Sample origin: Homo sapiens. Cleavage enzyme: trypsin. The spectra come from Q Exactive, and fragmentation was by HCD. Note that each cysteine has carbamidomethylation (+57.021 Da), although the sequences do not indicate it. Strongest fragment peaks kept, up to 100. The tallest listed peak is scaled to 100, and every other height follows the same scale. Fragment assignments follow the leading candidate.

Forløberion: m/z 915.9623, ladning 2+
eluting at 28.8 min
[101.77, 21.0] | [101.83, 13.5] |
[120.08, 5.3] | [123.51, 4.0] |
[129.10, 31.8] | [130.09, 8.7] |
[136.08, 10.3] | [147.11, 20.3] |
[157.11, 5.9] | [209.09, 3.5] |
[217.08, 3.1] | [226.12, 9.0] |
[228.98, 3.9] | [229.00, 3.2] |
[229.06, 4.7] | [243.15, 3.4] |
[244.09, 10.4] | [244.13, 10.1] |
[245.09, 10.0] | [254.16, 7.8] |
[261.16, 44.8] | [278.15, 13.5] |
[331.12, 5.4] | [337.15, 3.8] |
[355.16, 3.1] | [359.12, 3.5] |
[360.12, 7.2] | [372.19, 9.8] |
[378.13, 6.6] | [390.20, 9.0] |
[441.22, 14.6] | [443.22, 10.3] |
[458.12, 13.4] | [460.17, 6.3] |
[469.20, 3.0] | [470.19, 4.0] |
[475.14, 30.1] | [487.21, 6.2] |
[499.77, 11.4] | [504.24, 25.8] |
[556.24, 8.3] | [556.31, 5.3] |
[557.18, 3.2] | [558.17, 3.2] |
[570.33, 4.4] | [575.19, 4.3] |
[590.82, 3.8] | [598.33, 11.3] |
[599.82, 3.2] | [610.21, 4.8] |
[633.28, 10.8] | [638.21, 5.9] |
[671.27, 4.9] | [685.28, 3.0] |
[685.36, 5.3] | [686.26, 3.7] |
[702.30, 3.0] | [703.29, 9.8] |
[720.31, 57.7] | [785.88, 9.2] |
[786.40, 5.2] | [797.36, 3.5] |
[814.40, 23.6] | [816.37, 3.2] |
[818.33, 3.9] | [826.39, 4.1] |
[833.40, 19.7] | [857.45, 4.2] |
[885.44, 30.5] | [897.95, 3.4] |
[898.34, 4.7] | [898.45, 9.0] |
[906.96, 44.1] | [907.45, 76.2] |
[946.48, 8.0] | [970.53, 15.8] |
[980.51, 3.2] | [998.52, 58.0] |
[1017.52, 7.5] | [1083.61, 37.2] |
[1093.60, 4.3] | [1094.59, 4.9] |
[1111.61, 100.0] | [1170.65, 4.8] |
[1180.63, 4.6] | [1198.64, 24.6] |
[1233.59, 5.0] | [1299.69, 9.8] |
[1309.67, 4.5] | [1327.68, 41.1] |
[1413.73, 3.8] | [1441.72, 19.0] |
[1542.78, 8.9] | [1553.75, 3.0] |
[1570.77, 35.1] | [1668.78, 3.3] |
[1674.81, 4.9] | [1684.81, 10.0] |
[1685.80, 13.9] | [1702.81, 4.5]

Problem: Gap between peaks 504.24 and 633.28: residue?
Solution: Here the gap is 129.04, a match for glutamate (E) with its residue mass of 129.04.

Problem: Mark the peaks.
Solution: y1 +K = 147.11, y2 +N = 261.16, y3 +E = 390.20, y4 +N = 504.24, y5 +E = 633.28, y6 +S = 720.31, y7 +I = 833.40, y8 +L = 946.48, y9 +A = 1017.52, y11 +SE = 1233.59, y16 = 1674.81, b2 +RP = 254.16, b6 = 598.33, b7 +S = 685.36, b8 +E = 814.40, b9 +A = 885.44, b9++ = 443.22, b10 +L = 998.52, b10++ = 499.77, b11 +I = 1111.61, b11++ = 556.31, b12 +S = 1198.64, b12++ = 599.82, b13 +E = 1327.68, b14 +N = 1441.72, b15 +E = 1570.77, b15++ = 785.88, b16 +N = 1684.81, y1-H2O = 129.10, y1-NH3 = 130.09, y2-H2O = 243.15, y2-NH3 = 244.13, y3-H2O = 372.19, y4-NH3 = 487.21, y6-H2O = 702.30, y6-NH3 = 703.29, y7-NH3 = 816.37, b10-H2O = 980.51, b11-H2O = 1093.60, b11-NH3 = 1094.59, b12-H2O = 1180.63, b12-H2O++ = 590.82, b13-H2O = 1309.67, b15-NH3 = 1553.75, a6 = 570.33, a9 = 857.45, a10 = 970.53, a11 = 1083.61, a12 = 1170.65, a13 = 1299.69, a14 = 1413.73, a15 = 1542.78, p-H2O++ = 906.96, p-NH3++ = 907.45, int(SE) = 217.08, int(EN) = 244.09, int(SEN) = 331.12, int(SENE) = 460.17

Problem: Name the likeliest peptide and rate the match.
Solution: RPSSGISEALISENENK
Confidence: 99%

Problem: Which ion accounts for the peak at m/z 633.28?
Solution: The peak at m/z 633.28 is y5: the last 5 residues (ENENK), charge 1+.